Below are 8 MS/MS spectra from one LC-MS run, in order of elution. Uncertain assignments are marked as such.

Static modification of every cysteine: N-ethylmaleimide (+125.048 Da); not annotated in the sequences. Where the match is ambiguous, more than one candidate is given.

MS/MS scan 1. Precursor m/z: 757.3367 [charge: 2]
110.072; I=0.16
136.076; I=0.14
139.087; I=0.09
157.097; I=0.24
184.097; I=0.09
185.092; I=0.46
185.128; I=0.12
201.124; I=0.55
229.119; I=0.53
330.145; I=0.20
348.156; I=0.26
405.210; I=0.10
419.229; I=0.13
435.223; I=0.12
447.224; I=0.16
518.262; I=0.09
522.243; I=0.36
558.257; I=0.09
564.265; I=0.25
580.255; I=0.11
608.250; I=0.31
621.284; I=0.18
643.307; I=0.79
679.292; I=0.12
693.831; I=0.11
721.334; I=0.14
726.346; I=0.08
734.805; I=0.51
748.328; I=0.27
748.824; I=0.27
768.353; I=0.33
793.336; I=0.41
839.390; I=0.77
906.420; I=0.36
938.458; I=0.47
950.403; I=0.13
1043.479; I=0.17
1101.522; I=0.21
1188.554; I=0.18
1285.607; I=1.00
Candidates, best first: {"CLEHLNDEYSR(+10.01)": 0.99}
Modified residues: a heavy SILAC label on R11
Monoisotopic mass: 1512.6543 Da
Matched intensity: 47%
Protein's organism: Drosophila melanogaster
Residues the ladder does not order: L2-E3, Y9-S10
Fragment annotation:
110.072; I=0.16 H immonium
136.076; I=0.14 Y immonium
139.087; I=0.09 none
157.097; I=0.24 none
184.097; I=0.09 none
185.092; I=0.46 none
185.128; I=0.12 y1
201.124; I=0.55 none
229.119; I=0.53 none
330.145; I=0.20 none
348.156; I=0.26 none
405.210; I=0.10 none
419.229; I=0.13 none
435.223; I=0.12 y3
447.224; I=0.16 none
518.262; I=0.09 none
522.243; I=0.36 y8²⁺
558.257; I=0.09 none
564.265; I=0.25 y4
580.255; I=0.11 a4
608.250; I=0.31 b4
621.284; I=0.18 none
643.307; I=0.79 y10²⁺
679.292; I=0.12 y5
693.831; I=0.11 none
721.334; I=0.14 b5
726.346; I=0.08 none
734.805; I=0.51 none
748.328; I=0.27 precursor-H2O²⁺
748.824; I=0.27 precursor-NH3²⁺
768.353; I=0.33 none
793.336; I=0.41 y6
839.390; I=0.77 none
906.420; I=0.36 y7
938.458; I=0.47 none
950.403; I=0.13 b7
1043.479; I=0.17 y8
1101.522; I=0.21 none
1188.554; I=0.18 none
1285.607; I=1.00 y10

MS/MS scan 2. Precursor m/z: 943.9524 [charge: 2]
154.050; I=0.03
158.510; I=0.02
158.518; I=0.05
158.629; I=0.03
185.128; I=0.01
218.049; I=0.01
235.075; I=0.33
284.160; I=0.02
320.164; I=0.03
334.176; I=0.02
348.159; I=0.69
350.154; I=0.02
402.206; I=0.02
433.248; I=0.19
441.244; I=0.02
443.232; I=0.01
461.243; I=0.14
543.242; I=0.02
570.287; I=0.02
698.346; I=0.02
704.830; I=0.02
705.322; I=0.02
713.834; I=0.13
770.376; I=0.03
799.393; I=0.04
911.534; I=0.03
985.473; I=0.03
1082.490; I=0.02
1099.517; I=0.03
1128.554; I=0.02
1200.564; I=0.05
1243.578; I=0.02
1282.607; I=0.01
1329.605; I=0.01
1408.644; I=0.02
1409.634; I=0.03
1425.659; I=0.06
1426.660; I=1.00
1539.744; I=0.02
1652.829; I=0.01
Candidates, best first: {"SM(+15.99)LIPETNWTQEQQR(+10.01)": 0.99}
Modified residues: oxidation on M2 and a heavy SILAC label on R15
Monoisotopic mass: 1885.8868 Da
Matched intensity: 89%
Protein's organism: Drosophila melanogaster
Residues the ladder does not order: S1-M2
Fragment annotation:
154.050; I=0.03 none
158.510; I=0.02 none
158.518; I=0.05 none
158.629; I=0.03 none
185.128; I=0.01 y1
218.049; I=0.01 none
235.075; I=0.33 b2
284.160; I=0.02 b3-CH4SO
320.164; I=0.03 a3
334.176; I=0.02 none
348.159; I=0.69 b3
350.154; I=0.02 none
402.206; I=0.02 none
433.248; I=0.19 a4
441.244; I=0.02 y3
443.232; I=0.01 b4-H2O
461.243; I=0.14 b4
543.242; I=0.02 none
570.287; I=0.02 y4
698.346; I=0.02 y5
704.830; I=0.02 y11-H2O²⁺
705.322; I=0.02 y11-NH3²⁺
713.834; I=0.13 y11²⁺
770.376; I=0.03 y12²⁺
799.393; I=0.04 y6
911.534; I=0.03 none
985.473; I=0.03 y7
1082.490; I=0.02 y8-NH3
1099.517; I=0.03 y8
1128.554; I=0.02 none
1200.564; I=0.05 y9
1243.578; I=0.02 none
1282.607; I=0.01 none
1329.605; I=0.01 y10
1408.644; I=0.02 y11-H2O
1409.634; I=0.03 y11-NH3
1425.659; I=0.06 none
1426.660; I=1.00 y11
1539.744; I=0.02 y12
1652.829; I=0.01 y13

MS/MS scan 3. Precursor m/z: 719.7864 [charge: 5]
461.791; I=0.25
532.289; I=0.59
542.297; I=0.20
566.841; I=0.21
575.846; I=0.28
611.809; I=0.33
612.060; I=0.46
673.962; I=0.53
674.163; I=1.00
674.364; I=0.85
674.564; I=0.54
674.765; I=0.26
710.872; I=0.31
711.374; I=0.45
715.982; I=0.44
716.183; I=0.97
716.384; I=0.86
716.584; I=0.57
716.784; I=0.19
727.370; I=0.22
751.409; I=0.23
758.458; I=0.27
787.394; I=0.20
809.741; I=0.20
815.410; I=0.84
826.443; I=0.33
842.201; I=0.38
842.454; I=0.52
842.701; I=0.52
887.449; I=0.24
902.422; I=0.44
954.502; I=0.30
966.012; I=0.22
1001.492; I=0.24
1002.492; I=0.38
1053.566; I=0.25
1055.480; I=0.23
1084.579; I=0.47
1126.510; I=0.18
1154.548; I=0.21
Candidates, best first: {"EVPKLDNIKIPQVTM(+15.99)GYSHTVLLVDTTHEATK picked at isotope +1": 0.60}
Fragment annotation:
461.791; I=0.25 none
532.289; I=0.59 none
542.297; I=0.20 none
566.841; I=0.21 b10-H2O²⁺
575.846; I=0.28 b10²⁺
611.809; I=0.33 none
612.060; I=0.46 none
673.962; I=0.53 y30⁵⁺
674.163; I=1.00 y30⁵⁺+i
674.364; I=0.85 y30⁵⁺+2i
674.564; I=0.54 y30⁵⁺+3i
674.765; I=0.26 none
710.872; I=0.31 none
711.374; I=0.45 none
715.982; I=0.44 precursor-H2O⁵⁺
716.183; I=0.97 precursor-NH3⁵⁺
716.384; I=0.86 precursor-NH3⁵⁺+i
716.584; I=0.57 precursor-NH3⁵⁺+2i
716.784; I=0.19 precursor-NH3⁵⁺+3i
727.370; I=0.22 none
751.409; I=0.23 none
758.458; I=0.27 none
787.394; I=0.20 y7
809.741; I=0.20 none
815.410; I=0.84 y22³⁺
826.443; I=0.33 y15²⁺
842.201; I=0.38 none
842.454; I=0.52 none
842.701; I=0.52 none
887.449; I=0.24 none
902.422; I=0.44 y8
954.502; I=0.30 none
966.012; I=0.22 none
1001.492; I=0.24 y9
1002.492; I=0.38 y9+i
1053.566; I=0.25 none
1055.480; I=0.23 none
1084.579; I=0.47 none
1126.510; I=0.18 none
1154.548; I=0.21 none

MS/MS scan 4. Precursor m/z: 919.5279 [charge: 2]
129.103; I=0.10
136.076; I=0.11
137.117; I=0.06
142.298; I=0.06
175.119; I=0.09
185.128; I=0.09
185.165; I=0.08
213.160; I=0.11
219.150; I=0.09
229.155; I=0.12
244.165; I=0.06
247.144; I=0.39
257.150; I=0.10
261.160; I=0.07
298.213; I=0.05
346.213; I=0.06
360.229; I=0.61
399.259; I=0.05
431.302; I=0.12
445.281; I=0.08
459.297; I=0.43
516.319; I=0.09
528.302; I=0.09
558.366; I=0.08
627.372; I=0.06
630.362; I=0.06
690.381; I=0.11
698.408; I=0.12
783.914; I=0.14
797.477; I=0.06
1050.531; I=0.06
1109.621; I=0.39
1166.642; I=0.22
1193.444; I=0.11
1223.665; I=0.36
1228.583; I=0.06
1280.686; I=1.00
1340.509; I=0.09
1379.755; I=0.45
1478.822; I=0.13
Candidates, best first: {"VFIVVGGGPSGAVAVETIR(+10.01)": 0.99}
Modified residues: a heavy SILAC label on R19
Monoisotopic mass: 1837.0337 Da
Matched intensity: 78%
Residues the ladder does not order: V1-F2, P9-A12
Fragment annotation:
129.103; I=0.10 none
136.076; I=0.11 none
137.117; I=0.06 none
142.298; I=0.06 none
175.119; I=0.09 none
185.128; I=0.09 y1
185.165; I=0.08 internal IV-CO
213.160; I=0.11 internal IV
219.150; I=0.09 a2
229.155; I=0.12 none
244.165; I=0.06 none
247.144; I=0.39 b2
257.150; I=0.10 none
261.160; I=0.07 internal FI
298.213; I=0.05 y2
346.213; I=0.06 none
360.229; I=0.61 b3
399.259; I=0.05 y3
431.302; I=0.12 a4
445.281; I=0.08 none
459.297; I=0.43 b4
516.319; I=0.09 none
528.302; I=0.09 y4
558.366; I=0.08 b5
627.372; I=0.06 y5
630.362; I=0.06 none
690.381; I=0.11 y15²⁺
698.408; I=0.12 y6
783.914; I=0.14 none
797.477; I=0.06 y7
1050.531; I=0.06 none
1109.621; I=0.39 y11
1166.642; I=0.22 y12
1193.444; I=0.11 none
1223.665; I=0.36 y13
1228.583; I=0.06 none
1280.686; I=1.00 y14
1340.509; I=0.09 none
1379.755; I=0.45 y15
1478.822; I=0.13 y16

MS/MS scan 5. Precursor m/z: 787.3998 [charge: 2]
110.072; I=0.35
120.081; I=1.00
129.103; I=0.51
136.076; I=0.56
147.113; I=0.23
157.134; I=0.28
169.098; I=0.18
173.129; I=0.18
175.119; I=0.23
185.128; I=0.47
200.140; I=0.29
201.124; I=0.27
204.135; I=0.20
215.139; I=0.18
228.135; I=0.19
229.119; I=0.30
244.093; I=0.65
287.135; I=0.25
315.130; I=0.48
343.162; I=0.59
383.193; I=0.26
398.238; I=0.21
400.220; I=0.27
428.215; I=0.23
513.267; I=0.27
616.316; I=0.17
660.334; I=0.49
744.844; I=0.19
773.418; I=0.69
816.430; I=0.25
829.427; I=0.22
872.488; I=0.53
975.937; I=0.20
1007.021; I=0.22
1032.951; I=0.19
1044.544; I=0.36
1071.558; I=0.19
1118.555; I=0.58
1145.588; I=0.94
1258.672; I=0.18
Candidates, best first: {"AGDALTDLSLACLGK picked at isotope +1": 0.90}
Modified residues: only the fixed ones
Monoisotopic mass: 1571.7865 Da
Matched intensity: 34%
Protein's organism: Drosophila melanogaster
Residues the ladder does not order: A1-D3, D7-L8, S9-L10, A11-L13
Fragment annotation:
110.072; I=0.35 none
120.081; I=1.00 none
129.103; I=0.51 y1-H2O
136.076; I=0.56 none
147.113; I=0.23 y1
157.134; I=0.28 none
169.098; I=0.18 none
173.129; I=0.18 none
175.119; I=0.23 none
185.128; I=0.47 none
200.140; I=0.29 none
201.124; I=0.27 none
204.135; I=0.20 y2
215.139; I=0.18 none
228.135; I=0.19 none
229.119; I=0.30 none
244.093; I=0.65 b3
287.135; I=0.25 a4
315.130; I=0.48 b4
343.162; I=0.59 none
383.193; I=0.26 none
398.238; I=0.21 none
400.220; I=0.27 a5
428.215; I=0.23 b5
513.267; I=0.27 none
616.316; I=0.17 y5
660.334; I=0.49 none
744.844; I=0.19 none
773.418; I=0.69 none
816.430; I=0.25 y7
829.427; I=0.22 none
872.488; I=0.53 none
975.937; I=0.20 none
1007.021; I=0.22 none
1032.951; I=0.19 none
1044.544; I=0.36 y9
1071.558; I=0.19 none
1118.555; I=0.58 none
1145.588; I=0.94 y10
1258.672; I=0.18 y11

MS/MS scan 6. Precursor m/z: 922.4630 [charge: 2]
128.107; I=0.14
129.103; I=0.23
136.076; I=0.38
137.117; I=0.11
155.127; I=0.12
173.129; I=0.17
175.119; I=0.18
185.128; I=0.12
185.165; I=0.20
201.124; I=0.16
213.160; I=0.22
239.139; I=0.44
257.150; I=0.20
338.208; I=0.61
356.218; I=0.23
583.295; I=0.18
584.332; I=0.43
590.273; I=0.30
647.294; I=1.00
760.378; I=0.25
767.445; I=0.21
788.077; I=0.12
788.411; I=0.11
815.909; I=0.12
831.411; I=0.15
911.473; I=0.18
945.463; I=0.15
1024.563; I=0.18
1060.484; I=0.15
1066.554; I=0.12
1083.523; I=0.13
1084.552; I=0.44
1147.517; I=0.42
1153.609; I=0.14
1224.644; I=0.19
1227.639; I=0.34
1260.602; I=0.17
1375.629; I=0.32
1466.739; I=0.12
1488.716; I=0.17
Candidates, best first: {"(+42.01)-LTVLDLSDNALGPNGM(+15.99)R": 0.85}
Modified residues: acetylation on the N-terminus and oxidation on M16
Monoisotopic mass: 1842.9146 Da
Matched intensity: 73%
Residues the ladder does not order: L1-T2, P13-M16
Fragment annotation:
128.107; I=0.14 a1
129.103; I=0.23 none
136.076; I=0.38 none
137.117; I=0.11 none
155.127; I=0.12 none
173.129; I=0.17 internal TV-CO
175.119; I=0.18 y1
185.128; I=0.12 internal AL
185.165; I=0.20 internal VL-CO
201.124; I=0.16 internal TV
213.160; I=0.22 internal VL
239.139; I=0.44 b2-H2O
257.150; I=0.20 b2
338.208; I=0.61 b3-H2O
356.218; I=0.23 b3
583.295; I=0.18 y6-CH4SO
584.332; I=0.43 b5
590.273; I=0.30 y5
647.294; I=1.00 y6
760.378; I=0.25 y7
767.445; I=0.21 none
788.077; I=0.12 none
788.411; I=0.11 none
815.909; I=0.12 none
831.411; I=0.15 y8
911.473; I=0.18 none
945.463; I=0.15 y9
1024.563; I=0.18 none
1060.484; I=0.15 y10
1066.554; I=0.12 b10-H2O
1083.523; I=0.13 y11-CH4SO
1084.552; I=0.44 b10
1147.517; I=0.42 y11
1153.609; I=0.14 none
1224.644; I=0.19 none
1227.639; I=0.34 none
1260.602; I=0.17 y12
1375.629; I=0.32 y13
1466.739; I=0.12 none
1488.716; I=0.17 y14

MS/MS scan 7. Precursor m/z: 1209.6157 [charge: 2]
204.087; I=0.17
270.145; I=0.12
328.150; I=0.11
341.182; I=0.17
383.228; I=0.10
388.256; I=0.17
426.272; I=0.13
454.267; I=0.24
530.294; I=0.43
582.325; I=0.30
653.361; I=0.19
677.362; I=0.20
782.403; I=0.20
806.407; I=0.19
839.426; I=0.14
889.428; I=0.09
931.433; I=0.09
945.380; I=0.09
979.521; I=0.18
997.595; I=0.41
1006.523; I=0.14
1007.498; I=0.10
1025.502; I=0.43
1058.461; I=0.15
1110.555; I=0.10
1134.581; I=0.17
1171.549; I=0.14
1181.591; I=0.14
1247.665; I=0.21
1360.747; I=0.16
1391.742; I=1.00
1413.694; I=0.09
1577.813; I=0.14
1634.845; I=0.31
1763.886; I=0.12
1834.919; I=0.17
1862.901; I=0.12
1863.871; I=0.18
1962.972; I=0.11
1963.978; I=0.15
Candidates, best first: {"(+42.01)-LNTSEENDLLLQTVEFPQGTK": 0.35}
Fragment annotation:
204.087; I=0.17 none
270.145; I=0.12 b2
328.150; I=0.11 none
341.182; I=0.17 none
383.228; I=0.10 none
388.256; I=0.17 none
426.272; I=0.13 none
454.267; I=0.24 none
530.294; I=0.43 y5
582.325; I=0.30 none
653.361; I=0.19 none
677.362; I=0.20 y6
782.403; I=0.20 none
806.407; I=0.19 y7
839.426; I=0.14 none
889.428; I=0.09 none
931.433; I=0.09 none
945.380; I=0.09 b8
979.521; I=0.18 none
997.595; I=0.41 none
1006.523; I=0.14 y9
1007.498; I=0.10 none
1025.502; I=0.43 none
1058.461; I=0.15 b9
1110.555; I=0.10 none
1134.581; I=0.17 y10
1171.549; I=0.14 b10
1181.591; I=0.14 none
1247.665; I=0.21 y11
1360.747; I=0.16 y12
1391.742; I=1.00 none
1413.694; I=0.09 none
1577.813; I=0.14 none
1634.845; I=0.31 none
1763.886; I=0.12 none
1834.919; I=0.17 none
1862.901; I=0.12 none
1863.871; I=0.18 none
1962.972; I=0.11 none
1963.978; I=0.15 none

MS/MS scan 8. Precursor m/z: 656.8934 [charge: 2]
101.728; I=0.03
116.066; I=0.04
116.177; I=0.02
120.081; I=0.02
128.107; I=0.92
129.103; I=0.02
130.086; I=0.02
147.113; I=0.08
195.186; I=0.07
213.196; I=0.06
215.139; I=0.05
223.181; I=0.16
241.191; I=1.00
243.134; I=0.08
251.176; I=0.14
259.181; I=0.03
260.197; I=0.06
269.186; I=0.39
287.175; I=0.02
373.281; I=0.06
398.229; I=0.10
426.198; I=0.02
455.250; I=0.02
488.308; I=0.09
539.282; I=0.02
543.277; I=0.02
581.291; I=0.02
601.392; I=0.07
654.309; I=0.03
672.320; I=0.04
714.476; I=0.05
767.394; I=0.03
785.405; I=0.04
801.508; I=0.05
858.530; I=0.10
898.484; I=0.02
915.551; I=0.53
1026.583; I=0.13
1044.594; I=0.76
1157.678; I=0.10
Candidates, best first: {"(+42.01)-LLEGGSLLDIIK": 0.80}
Fragment annotation:
101.728; I=0.03 none
116.066; I=0.04 none
116.177; I=0.02 none
120.081; I=0.02 none
128.107; I=0.92 a1
129.103; I=0.02 y1-H2O
130.086; I=0.02 y1-NH3
147.113; I=0.08 y1
195.186; I=0.07 none
213.196; I=0.06 none
215.139; I=0.05 internal LE-CO
223.181; I=0.16 none
241.191; I=1.00 a2
243.134; I=0.08 internal LE
251.176; I=0.14 b2-H2O
259.181; I=0.03 none
260.197; I=0.06 y2
269.186; I=0.39 b2
287.175; I=0.02 none
373.281; I=0.06 y3
398.229; I=0.10 b3
426.198; I=0.02 none
455.250; I=0.02 b4
488.308; I=0.09 y4
539.282; I=0.02 none
543.277; I=0.02 none
581.291; I=0.02 b6-H2O
601.392; I=0.07 y5
654.309; I=0.03 none
672.320; I=0.04 none
714.476; I=0.05 y6
767.394; I=0.03 none
785.405; I=0.04 none
801.508; I=0.05 y7
858.530; I=0.10 y8
898.484; I=0.02 none
915.551; I=0.53 y9
1026.583; I=0.13 y10-H2O
1044.594; I=0.76 y10
1157.678; I=0.10 y11

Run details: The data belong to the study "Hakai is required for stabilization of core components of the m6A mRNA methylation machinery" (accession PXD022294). The sample material stems from Drosophila melanogaster. Sample details: strain: S2R+; material: cells; silac mix: Hakai knockdown (heavy) vs lacZ control knockdown (light), forward. Peptides were produced with trypsin as the protease. Data were collected with HCD fragmentation on Q Exactive Plus.